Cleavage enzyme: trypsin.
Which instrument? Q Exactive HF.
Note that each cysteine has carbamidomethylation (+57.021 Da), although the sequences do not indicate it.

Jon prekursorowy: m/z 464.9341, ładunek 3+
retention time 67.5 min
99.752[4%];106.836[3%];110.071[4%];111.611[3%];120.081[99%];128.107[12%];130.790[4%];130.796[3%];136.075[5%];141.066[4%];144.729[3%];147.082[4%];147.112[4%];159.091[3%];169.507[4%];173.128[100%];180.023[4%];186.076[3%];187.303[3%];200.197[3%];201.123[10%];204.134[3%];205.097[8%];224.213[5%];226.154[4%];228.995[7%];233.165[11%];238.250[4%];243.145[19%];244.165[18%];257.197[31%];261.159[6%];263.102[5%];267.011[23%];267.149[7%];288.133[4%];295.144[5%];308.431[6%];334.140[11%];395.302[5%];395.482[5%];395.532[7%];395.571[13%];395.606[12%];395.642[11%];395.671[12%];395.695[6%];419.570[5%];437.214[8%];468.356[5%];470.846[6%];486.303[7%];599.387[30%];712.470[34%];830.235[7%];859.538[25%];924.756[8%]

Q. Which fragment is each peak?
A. 147.112 = y1; 244.165 = y2; 486.303 = y4; 599.387 = y5; 712.470 = y6; 859.538 = y7; 201.123 = b2; 226.154 = y2-H2O; 173.128 = a2; 233.165 = internal FL-CO; 243.145 = internal NK; 261.159 = internal FL; 263.102 = internal DF; 267.149 = internal FF-CO; 295.144 = internal FF; 334.140 = internal ADF; 120.081 = F immonium

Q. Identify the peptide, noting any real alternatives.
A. SIADFFLINKPK
Estimated confidence: secure, 99%

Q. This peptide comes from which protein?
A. Secreted protein (A0A5K4F4B1), residues 126 to 137.